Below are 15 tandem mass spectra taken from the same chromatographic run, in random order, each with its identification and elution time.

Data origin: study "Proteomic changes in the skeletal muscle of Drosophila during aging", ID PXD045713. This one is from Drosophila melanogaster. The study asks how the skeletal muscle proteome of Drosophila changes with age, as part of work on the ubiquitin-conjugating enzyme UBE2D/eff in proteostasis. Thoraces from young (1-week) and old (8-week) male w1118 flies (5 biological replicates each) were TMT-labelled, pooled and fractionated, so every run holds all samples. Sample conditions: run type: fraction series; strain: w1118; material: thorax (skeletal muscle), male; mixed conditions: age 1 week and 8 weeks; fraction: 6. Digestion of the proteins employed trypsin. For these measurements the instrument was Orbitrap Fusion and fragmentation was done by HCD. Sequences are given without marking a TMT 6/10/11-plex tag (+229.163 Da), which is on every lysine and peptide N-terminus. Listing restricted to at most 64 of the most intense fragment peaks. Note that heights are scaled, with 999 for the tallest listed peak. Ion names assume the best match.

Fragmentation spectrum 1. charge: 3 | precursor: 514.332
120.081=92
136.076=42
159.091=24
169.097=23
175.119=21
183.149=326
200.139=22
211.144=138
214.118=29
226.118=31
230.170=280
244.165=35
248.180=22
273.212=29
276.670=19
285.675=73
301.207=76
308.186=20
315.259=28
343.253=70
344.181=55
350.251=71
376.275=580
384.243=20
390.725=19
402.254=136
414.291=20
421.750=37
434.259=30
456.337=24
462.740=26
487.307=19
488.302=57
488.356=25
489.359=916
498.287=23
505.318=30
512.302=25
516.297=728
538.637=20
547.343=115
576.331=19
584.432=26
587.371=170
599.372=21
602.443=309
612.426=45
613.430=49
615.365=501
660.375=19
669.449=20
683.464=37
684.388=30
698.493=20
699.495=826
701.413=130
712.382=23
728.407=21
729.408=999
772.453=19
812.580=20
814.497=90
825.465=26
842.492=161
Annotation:
- 376.275: y1
- 489.359: y2
- 602.443: y3
- 699.495: y4
- 350.251: y4 2+
- 812.580: y5
- 301.207: b1
- 402.254: b2
- 516.297: b3
- 615.365: b4
- 729.408: b5
- 842.492: b6
- 584.432: y3-H2O
- 384.243: b2-H2O
- 498.287: b3-H2O
- 712.382: b5-NH3
- 825.465: b6-NH3
- 273.212: a1
- 488.302: a3
- 587.371: a4
- 701.413: a5
- 814.497: a6
- 183.149: int(LP-CO)
- 211.144: int(LP)
- 214.118: int(NV)
- 230.170: cleaved tag
Plausible peptides:
#1 ATNVNLPILK (0.99)
Eluted at 91.6 min

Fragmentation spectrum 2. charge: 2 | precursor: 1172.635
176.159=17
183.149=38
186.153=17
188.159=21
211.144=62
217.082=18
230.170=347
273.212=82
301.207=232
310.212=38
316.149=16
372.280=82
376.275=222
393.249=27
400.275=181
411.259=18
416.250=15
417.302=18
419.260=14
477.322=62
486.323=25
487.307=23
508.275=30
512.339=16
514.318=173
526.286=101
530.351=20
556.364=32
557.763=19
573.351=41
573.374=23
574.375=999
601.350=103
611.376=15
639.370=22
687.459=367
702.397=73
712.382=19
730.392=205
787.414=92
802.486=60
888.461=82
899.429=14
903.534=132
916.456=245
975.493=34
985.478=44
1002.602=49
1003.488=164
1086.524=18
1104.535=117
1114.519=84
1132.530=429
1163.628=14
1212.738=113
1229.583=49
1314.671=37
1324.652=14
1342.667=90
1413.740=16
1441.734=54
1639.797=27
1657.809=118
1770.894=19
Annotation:
- 376.275: y1
- 477.322: y2
- 574.375: y3
- 687.459: y4
- 802.486: y5
- 903.534: y6
- 1002.602: y7
- 1212.738: y9
- 301.207: b1
- 400.275: b2
- 514.318: b3
- 601.350: b4
- 730.392: b5
- 787.414: b6
- 916.456: b7
- 1003.488: b8
- 1132.530: b9
- 1229.583: b10
- 1342.667: b11
- 1441.734: b12
- 1657.809: b14
- 1770.894: b15
- 556.364: y3-H2O
- 712.382: b5-H2O
- 899.429: b7-NH3
- 985.478: b8-H2O
- 1114.519: b9-H2O
- 1324.652: b11-H2O
- 1639.797: b14-H2O
- 273.212: a1
- 372.280: a2
- 486.323: a3
- 573.351: a4
- 702.397: a5
- 888.461: a7
- 975.493: a8
- 1104.535: a9
- 1314.671: a11
- 1413.740: a12
- 1163.628: prec-H2O 2+
- 183.149: int(PL-CO)
- 211.144: int(PL)
- 217.082: int(SE)
- 310.212: int(PLV)
- 316.149: int(VTD)
- 411.259: int(PLVT)
- 526.286: int(PLVTD)
- 639.370: int(PLVTDI)
- 230.170: cleaved tag
Plausible peptides:
#1 AVNSEGESEPLVTDIPTK (0.99)
Eluted at 73.7 min

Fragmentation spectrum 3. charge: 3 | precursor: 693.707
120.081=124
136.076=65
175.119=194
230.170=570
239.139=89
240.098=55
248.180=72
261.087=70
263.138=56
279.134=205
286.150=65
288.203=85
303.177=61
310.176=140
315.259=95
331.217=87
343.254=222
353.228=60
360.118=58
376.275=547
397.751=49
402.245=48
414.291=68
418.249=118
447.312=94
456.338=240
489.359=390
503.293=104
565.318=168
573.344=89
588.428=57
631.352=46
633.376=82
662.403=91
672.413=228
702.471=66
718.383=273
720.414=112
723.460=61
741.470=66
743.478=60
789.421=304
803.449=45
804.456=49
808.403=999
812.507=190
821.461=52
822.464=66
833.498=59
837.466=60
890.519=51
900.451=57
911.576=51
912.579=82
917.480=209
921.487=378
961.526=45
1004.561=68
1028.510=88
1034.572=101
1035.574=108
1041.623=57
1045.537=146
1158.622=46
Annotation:
- 175.119: y1
- 303.177: y2
- 402.245: y3
- 503.293: y4
- 631.352: y5
- 718.383: y6
- 789.421: y7
- 917.480: y8
- 1045.537: y9
- 1158.622: y10
- 331.217: b1
- 418.249: b2
- 565.318: b3
- 808.403: b5
- 921.487: b6
- 1034.572: b7
- 286.150: y2-NH3
- 900.451: y8-NH3
- 1028.510: y9-NH3
- 120.081: imm. F
- 230.170: cleaved tag
- 1035.574: b7 M+1
Plausible peptides:
#1 TSFQDLLQQASQTVQR (0.99)
Likely co-fragmented peptide: IIPTSAVETSM(+15.99)NVIK, 3+, precursor 693.07. Ions: y1 376.275, b2 456.338, y2 489.359, y3 588.428, y4 702.471, b5 741.470, b6 812.507, b7 911.576
Eluted at 104.6 min

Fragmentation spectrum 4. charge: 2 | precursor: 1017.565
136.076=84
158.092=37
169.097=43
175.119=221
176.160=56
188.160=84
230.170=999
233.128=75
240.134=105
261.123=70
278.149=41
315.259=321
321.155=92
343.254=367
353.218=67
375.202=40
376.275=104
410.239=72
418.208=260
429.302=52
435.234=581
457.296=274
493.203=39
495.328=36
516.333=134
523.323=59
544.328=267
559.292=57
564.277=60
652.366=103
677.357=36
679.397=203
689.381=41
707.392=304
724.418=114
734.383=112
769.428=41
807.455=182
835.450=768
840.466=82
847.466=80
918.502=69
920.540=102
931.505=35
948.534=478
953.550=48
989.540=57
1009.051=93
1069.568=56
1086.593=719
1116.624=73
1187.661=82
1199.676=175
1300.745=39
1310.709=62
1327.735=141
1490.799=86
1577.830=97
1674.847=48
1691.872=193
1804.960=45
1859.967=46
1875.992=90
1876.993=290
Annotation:
- 175.119: y1
- 435.234: y3
- 564.277: y4
- 677.357: y5
- 734.383: y6
- 847.466: y7
- 918.502: y8
- 989.540: y9
- 1086.593: y10
- 1199.676: y11
- 1327.735: y12
- 1490.799: y13
- 1577.830: y14
- 1691.872: y15
- 343.254: b1
- 457.296: b2
- 544.328: b3
- 707.392: b4
- 835.450: b5
- 948.534: b6
- 1116.624: b8
- 1187.661: b9
- 1300.745: b10
- 158.092: y1-NH3
- 321.155: y2-NH3
- 418.208: y3-NH3
- 1069.568: y10-NH3
- 1310.709: y12-NH3
- 1674.847: y15-NH3
- 689.381: b4-H2O
- 931.505: b6-NH3
- 315.259: a1
- 429.302: a2
- 516.333: a3
- 679.397: a4
- 807.455: a5
- 920.540: a6
- 1009.051: prec-NH3 2+
- 169.097: int(PA)
- 233.128: int(PY-CO)
- 240.134: int(PAA)
- 261.123: int(PY)
- 353.218: int(LPAA)
- 410.239: int(QLPA)
- 493.203: int(NSYQ)
- 523.323: int(PAALGL)
- 136.076: imm. Y
- 230.170: cleaved tag
Plausible peptides:
#1 INSYQLPAALGLEPYR (0.99)
Eluted at 108.4 min

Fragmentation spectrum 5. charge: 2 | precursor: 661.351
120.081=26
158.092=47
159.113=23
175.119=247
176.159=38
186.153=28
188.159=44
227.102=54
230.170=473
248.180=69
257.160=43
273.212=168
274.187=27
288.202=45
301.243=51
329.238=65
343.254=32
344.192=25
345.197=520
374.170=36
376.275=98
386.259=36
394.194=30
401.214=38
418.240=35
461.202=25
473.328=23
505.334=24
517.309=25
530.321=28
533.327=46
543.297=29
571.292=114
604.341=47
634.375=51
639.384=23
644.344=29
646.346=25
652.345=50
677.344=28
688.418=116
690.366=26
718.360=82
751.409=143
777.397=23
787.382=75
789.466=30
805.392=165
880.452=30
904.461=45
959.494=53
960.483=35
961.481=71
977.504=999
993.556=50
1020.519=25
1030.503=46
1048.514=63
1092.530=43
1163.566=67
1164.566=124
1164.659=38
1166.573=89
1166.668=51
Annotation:
- 175.119: y1
- 274.187: y2
- 418.240: y4
- 517.309: y5
- 604.341: y6
- 751.409: y7
- 880.452: y8
- 977.504: y9
- 345.197: b1
- 571.292: b3
- 718.360: b4
- 805.392: b5
- 904.461: b6
- 961.481: b7
- 1048.514: b8
- 158.092: y1-NH3
- 257.160: y2-NH3
- 344.192: y3-NH3
- 401.214: y4-NH3
- 959.494: y9-H2O
- 960.483: y9-NH3
- 787.382: b5-H2O
- 1030.503: b8-H2O
- 543.297: a3
- 690.366: a4
- 777.397: a5
- 1020.519: a8
- 652.345: prec-H2O 2+
- 227.102: int(PE)
- 374.170: int(PEF)
- 461.202: int(PEFS)
- 120.081: imm. F
- 230.170: cleaved tag
Plausible peptides:
#1 DPEFSVGSVR (0.99)
Likely co-fragmented peptide: VGFTPNTK, 2+, precursor 661.40. Ions: y1 376.275, b2 386.259, b3 533.327, b4 634.375, y4 688.418, y5 789.466, y7 993.556
Eluted at 48.4 min

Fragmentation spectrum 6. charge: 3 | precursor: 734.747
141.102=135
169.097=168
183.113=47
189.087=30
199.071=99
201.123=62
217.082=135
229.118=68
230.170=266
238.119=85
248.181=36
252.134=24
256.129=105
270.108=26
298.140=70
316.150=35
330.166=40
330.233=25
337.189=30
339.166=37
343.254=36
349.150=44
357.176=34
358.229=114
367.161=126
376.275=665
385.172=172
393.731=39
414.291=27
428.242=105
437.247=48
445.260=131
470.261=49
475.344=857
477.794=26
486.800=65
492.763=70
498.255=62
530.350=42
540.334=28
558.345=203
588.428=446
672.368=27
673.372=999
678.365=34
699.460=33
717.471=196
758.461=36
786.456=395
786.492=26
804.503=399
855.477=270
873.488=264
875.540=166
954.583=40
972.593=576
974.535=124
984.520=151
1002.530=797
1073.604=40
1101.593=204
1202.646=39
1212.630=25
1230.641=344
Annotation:
- 376.275: y1
- 475.344: y2
- 588.428: y3
- 717.471: y4
- 804.503: y5
- 875.540: y6
- 972.593: y7
- 486.800: y7 2+
- 358.229: b1
- 445.260: b2
- 558.345: b3
- 673.372: b4
- 786.456: b5
- 873.488: b6
- 1002.530: b7
- 1101.593: b8
- 1230.641: b9
- 699.460: y4-H2O
- 786.492: y5-H2O
- 954.583: y7-H2O
- 477.794: y7-H2O 2+
- 540.334: b3-H2O
- 855.477: b6-H2O
- 984.520: b7-H2O
- 1212.630: b9-H2O
- 330.233: a1
- 530.350: a3
- 758.461: a5
- 974.535: a7
- 1073.604: a8
- 1202.646: a9
- 141.102: int(PA-CO)
- 169.097: int(PA)
- 183.113: int(SI-H2O)
- 189.087: int(SE-CO)
- 199.071: int(SE-H2O)
- 201.123: int(SI)
- 217.082: int(SE)
- 229.118: int(ID)
- 238.119: int(PAS-H2O)
- 256.129: int(PAS)
- 298.140: int(EPA)
- 316.150: int(SID)
- 330.166: int(ISE)
- 385.172: int(EPAS)
- 498.255: int(PASEI)
- 230.170: cleaved tag
Plausible peptides:
#1 QSIDISEVEPASEIVK (0.99)
Eluted at 86.5 min

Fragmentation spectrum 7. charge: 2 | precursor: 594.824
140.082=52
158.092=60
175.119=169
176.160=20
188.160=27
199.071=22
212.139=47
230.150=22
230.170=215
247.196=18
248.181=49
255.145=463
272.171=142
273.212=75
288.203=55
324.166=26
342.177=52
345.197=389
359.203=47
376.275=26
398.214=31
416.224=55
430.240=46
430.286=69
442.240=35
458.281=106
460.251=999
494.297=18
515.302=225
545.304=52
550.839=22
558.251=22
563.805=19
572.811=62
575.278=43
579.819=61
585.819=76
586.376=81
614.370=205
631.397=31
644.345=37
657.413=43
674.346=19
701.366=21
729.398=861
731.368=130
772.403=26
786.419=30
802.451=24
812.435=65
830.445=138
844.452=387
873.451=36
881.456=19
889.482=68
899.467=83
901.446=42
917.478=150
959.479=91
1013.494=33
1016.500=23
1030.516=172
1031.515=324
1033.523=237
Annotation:
- 175.119: y1
- 272.171: y2
- 359.203: y3
- 460.251: y4
- 575.278: y5
- 674.346: y6
- 731.368: y7
- 844.452: y8
- 345.197: b1
- 458.281: b2
- 515.302: b3
- 614.370: b4
- 729.398: b5
- 830.445: b6
- 917.478: b7
- 158.092: y1-NH3
- 255.145: y2-NH3
- 342.177: y3-NH3
- 442.240: y4-H2O
- 558.251: y5-NH3
- 812.435: b6-H2O
- 899.467: b7-H2O
- 430.286: a2
- 586.376: a4
- 802.451: a6
- 889.482: a7
- 585.819: prec-H2O 2+
- 230.170: cleaved tag
Plausible peptides:
#1 DLGVDTSPR (0.99)
Eluted at 35.5 min

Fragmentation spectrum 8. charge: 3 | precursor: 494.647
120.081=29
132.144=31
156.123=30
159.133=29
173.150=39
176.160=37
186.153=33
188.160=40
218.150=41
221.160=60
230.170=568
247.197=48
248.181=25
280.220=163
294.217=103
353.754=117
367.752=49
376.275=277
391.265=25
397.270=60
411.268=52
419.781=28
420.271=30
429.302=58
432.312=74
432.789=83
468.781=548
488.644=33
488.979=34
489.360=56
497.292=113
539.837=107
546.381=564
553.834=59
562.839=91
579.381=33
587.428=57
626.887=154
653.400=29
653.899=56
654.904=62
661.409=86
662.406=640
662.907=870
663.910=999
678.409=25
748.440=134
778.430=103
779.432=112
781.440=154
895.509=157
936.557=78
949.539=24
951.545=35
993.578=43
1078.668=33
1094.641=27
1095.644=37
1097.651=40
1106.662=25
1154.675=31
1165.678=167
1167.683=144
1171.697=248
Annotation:
- 376.275: y1
- 489.360: y2
- 546.381: y3
- 661.409: y4
- 748.440: y5
- 895.509: y6
- 587.428: b1
- 294.217: b1 2+
- 367.752: b2 2+
- 411.268: b3 2+
- 936.557: b4
- 468.781: b4 2+
- 993.578: b5
- 497.292: b5 2+
- 1106.662: b6
- 553.834: b6 2+
- 1078.668: a6
- 488.644: prec-H2O 3+
- 120.081: imm. F
- 230.170: cleaved tag
- 488.979: prec-H2O 3+ M+1
Plausible peptides:
#1 KFSDGLK (0.99)
Eluted at 43.8 min

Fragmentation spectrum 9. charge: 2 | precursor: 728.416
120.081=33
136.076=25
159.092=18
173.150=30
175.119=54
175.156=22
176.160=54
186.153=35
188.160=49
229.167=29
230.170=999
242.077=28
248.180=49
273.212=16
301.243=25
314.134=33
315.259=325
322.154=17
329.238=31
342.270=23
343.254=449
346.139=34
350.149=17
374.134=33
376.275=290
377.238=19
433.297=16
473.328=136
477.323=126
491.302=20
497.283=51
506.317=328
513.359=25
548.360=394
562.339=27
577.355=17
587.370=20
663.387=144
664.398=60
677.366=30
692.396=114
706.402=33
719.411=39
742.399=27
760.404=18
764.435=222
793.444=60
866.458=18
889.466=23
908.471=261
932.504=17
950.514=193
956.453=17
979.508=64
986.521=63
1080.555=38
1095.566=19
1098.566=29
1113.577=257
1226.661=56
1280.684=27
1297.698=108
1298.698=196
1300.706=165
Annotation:
- 376.275: y1
- 477.323: y2
- 548.360: y3
- 663.387: y4
- 764.435: y5
- 950.514: y6
- 1113.577: y7
- 343.254: b1
- 506.317: b2
- 692.396: b3
- 793.444: b4
- 908.471: b5
- 979.508: b6
- 1080.555: b7
- 932.504: y6-H2O
- 1095.566: y7-H2O
- 315.259: a1
- 664.398: a3
- 719.411: prec-H2O 2+
- 322.154: int(YW-CO)
- 350.149: int(YW)
- 136.076: imm. Y
- 159.092: imm. W
- 230.170: cleaved tag
Plausible peptides:
#1 IYWTDATK (0.99)
Eluted at 68.5 min

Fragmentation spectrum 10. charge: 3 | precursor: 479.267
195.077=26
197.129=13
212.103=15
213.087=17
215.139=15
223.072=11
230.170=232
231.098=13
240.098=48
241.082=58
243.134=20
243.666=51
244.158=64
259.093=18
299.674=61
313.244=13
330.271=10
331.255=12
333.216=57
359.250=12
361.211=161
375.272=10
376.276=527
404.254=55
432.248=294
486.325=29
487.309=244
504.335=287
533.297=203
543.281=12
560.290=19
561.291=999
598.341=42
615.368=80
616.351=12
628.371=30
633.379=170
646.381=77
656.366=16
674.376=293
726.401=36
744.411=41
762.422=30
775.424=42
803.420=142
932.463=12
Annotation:
- 376.276: y1
- 504.335: y2
- 633.379: y3
- 762.422: y4
- 361.211: b1
- 432.248: b2
- 561.291: b3
- 674.376: b4
- 803.420: b5
- 932.463: b6
- 359.250: y1-NH3
- 486.325: y2-H2O
- 487.309: y2-NH3
- 244.158: y2-NH3 2+
- 615.368: y3-H2O
- 616.351: y3-NH3
- 744.411: y4-H2O
- 543.281: b3-H2O
- 656.366: b4-H2O
- 333.216: a1
- 404.254: a2
- 533.297: a3
- 646.381: a4
- 775.424: a5
- 215.139: int(EL-CO)
- 231.098: int(EE-CO)
- 241.082: int(EE-H2O)
- 243.134: int(EL)
- 259.093: int(EE)
- 230.170: cleaved tag
Plausible peptides:
#1 MAELEEQK (0.99)
Eluted at 45.5 min

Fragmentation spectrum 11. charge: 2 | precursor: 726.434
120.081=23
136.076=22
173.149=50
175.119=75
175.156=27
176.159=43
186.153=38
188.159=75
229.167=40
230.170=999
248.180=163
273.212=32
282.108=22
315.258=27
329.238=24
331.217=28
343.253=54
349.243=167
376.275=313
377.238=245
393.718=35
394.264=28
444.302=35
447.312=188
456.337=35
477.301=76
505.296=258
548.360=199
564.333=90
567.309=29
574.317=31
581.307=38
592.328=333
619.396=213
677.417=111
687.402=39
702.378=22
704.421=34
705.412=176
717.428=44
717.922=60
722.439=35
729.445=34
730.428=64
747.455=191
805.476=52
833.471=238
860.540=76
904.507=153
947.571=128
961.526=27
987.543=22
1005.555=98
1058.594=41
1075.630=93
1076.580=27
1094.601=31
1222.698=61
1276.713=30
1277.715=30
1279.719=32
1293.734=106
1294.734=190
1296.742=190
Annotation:
- 376.275: y1
- 447.312: y2
- 548.360: y3
- 619.396: y4
- 747.455: y5
- 860.540: y6
- 947.571: y7
- 1075.630: y8
- 377.238: b1
- 505.296: b2
- 592.328: b3
- 705.412: b4
- 833.471: b5
- 904.507: b6
- 1005.555: b7
- 729.445: y5-H2O
- 730.428: y5-NH3
- 574.317: b3-H2O
- 687.402: b4-H2O
- 987.543: b7-H2O
- 349.243: a1
- 477.301: a2
- 564.333: a3
- 677.417: a4
- 805.476: a5
- 717.428: prec-H2O 2+
- 717.922: prec-NH3 2+
- 120.081: imm. F
- 230.170: cleaved tag
Plausible peptides:
#1 FQSIQATAK (0.99)
Eluted at 51.3 min

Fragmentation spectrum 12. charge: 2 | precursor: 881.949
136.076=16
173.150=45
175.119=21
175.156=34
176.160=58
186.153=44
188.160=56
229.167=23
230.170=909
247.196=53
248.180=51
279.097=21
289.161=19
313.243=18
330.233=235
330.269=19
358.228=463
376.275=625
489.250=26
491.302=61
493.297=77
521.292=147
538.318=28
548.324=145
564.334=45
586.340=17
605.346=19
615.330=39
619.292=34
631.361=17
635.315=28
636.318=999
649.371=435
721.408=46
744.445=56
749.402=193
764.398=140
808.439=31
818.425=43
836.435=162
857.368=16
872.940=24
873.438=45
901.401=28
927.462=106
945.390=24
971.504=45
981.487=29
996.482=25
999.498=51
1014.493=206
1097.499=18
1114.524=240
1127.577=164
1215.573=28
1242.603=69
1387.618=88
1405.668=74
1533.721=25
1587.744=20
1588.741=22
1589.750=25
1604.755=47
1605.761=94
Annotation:
- 376.275: y1
- 491.302: y2
- 548.324: y3
- 649.371: y4
- 764.398: y5
- 927.462: y6
- 1014.493: y7
- 1127.577: y8
- 1242.603: y9
- 1405.668: y10
- 358.228: b1
- 521.292: b2
- 636.318: b3
- 749.402: b4
- 836.435: b5
- 999.498: b6
- 1114.524: b7
- 1215.573: b8
- 1387.618: b10
- 631.361: y4-H2O
- 996.482: y7-H2O
- 619.292: b3-NH3
- 818.425: b5-H2O
- 981.487: b6-H2O
- 1097.499: b7-NH3
- 330.233: a1
- 493.297: a2
- 721.408: a4
- 808.439: a5
- 971.504: a6
- 872.940: prec-H2O 2+
- 873.438: prec-NH3 2+
- 279.097: int(YD)
- 136.076: imm. Y
- 230.170: cleaved tag
Plausible peptides:
#1 QYDISYDTGDK (0.99)
Eluted at 45.3 min

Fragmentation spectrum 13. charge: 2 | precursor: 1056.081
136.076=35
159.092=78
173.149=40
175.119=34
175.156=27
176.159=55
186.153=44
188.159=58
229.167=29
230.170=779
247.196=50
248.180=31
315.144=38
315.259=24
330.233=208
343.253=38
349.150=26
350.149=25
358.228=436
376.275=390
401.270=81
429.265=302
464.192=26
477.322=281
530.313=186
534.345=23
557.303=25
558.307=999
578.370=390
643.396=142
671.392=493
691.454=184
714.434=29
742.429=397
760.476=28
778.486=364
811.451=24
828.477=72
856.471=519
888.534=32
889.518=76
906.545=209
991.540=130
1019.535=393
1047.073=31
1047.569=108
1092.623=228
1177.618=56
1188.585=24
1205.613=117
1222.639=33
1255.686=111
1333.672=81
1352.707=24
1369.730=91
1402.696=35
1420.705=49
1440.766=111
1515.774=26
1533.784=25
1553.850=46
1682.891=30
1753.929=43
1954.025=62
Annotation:
- 376.275: y1
- 477.322: y2
- 578.370: y3
- 691.454: y4
- 778.486: y5
- 906.545: y6
- 1092.623: y7
- 1255.686: y8
- 1369.730: y9
- 1440.766: y10
- 1553.850: y11
- 1682.891: y12
- 1753.929: y13
- 358.228: b1
- 429.265: b2
- 558.307: b3
- 671.392: b4
- 742.429: b5
- 856.471: b6
- 1019.535: b7
- 1205.613: b8
- 1333.672: b9
- 1420.705: b10
- 1533.784: b11
- 760.476: y5-H2O
- 888.534: y6-H2O
- 889.518: y6-NH3
- 1352.707: y9-NH3
- 1188.585: b8-NH3
- 1402.696: b10-H2O
- 1515.774: b11-H2O
- 330.233: a1
- 401.270: a2
- 530.313: a3
- 643.396: a4
- 714.434: a5
- 828.477: a6
- 991.540: a7
- 1177.618: a8
- 1047.073: prec-H2O 2+
- 1047.569: prec-NH3 2+
- 315.144: int(WQ)
- 349.150: int(ANY)
- 350.149: int(YW)
- 464.192: int(NYW)
- 136.076: imm. Y
- 159.092: imm. W
- 230.170: cleaved tag
Plausible peptides:
#1 QAEIANYWQSLTTK (0.99)
Eluted at 100.4 min

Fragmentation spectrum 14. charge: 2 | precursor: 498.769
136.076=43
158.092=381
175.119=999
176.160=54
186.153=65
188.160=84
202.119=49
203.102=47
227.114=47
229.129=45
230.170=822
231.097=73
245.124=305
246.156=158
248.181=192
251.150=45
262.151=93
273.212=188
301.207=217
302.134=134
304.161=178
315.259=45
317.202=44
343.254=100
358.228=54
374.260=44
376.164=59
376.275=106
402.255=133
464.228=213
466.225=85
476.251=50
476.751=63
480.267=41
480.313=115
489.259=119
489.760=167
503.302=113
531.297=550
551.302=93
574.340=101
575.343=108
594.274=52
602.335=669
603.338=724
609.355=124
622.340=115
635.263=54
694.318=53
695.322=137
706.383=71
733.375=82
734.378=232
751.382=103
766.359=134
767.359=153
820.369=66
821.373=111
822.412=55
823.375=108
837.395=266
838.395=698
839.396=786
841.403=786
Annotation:
- 175.119: y1
- 246.156: y2
- 317.202: b1
- 480.267: b2
- 551.302: b3
- 622.340: b4
- 751.382: b5
- 822.412: b6
- 158.092: y1-NH3
- 229.129: y2-NH3
- 733.375: b5-H2O
- 489.760: prec-H2O 2+
- 136.076: imm. Y
- 230.170: cleaved tag
Plausible peptides:
#1 SYAAEAR (0.98)
Likely co-fragmented peptide: ATEAMSR, 2+, precursor 497.76. Ions: y2 262.151, b2 402.255, y4 464.228, b3 531.297, b4 602.335, y6 694.318
Eluted at 28.3 min

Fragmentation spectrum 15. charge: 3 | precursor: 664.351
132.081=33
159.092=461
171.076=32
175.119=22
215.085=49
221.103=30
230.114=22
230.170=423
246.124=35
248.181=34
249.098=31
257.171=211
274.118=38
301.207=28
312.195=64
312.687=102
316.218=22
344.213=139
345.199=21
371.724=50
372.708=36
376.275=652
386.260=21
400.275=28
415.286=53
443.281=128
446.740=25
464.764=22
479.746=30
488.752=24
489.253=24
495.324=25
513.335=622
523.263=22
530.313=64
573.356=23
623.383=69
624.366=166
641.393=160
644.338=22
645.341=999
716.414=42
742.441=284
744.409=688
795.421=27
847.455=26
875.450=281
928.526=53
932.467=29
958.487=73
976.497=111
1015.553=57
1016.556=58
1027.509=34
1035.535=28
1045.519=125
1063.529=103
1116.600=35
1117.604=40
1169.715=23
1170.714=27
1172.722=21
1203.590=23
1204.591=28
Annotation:
- 376.275: y1
- 513.335: y2
- 257.171: y2 2+
- 641.393: y3
- 742.441: y4
- 371.724: y4 2+
- 928.526: y5
- 464.764: y5 2+
- 1015.553: y6
- 1116.600: y7
- 344.213: b1
- 443.281: b2
- 530.313: b3
- 645.341: b4
- 744.409: b5
- 875.450: b6
- 976.497: b7
- 1063.529: b8
- 495.324: y2-H2O
- 623.383: y3-H2O
- 624.366: y3-NH3
- 312.687: y3-NH3 2+
- 958.487: b7-H2O
- 1045.519: b8-H2O
- 316.218: a1
- 415.286: a2
- 716.414: a5
- 847.455: a6
- 1035.535: a8
- 230.114: int(TQ)
- 246.124: int(SW-CO)
- 274.118: int(SW)
- 159.092: imm. W
- 230.170: cleaved tag
- 1016.556: y6 M+1
- 1117.604: y7 M+1
Plausible peptides:
#1 NVSDVMTSWTQHK (0.99)
Eluted at 67.5 min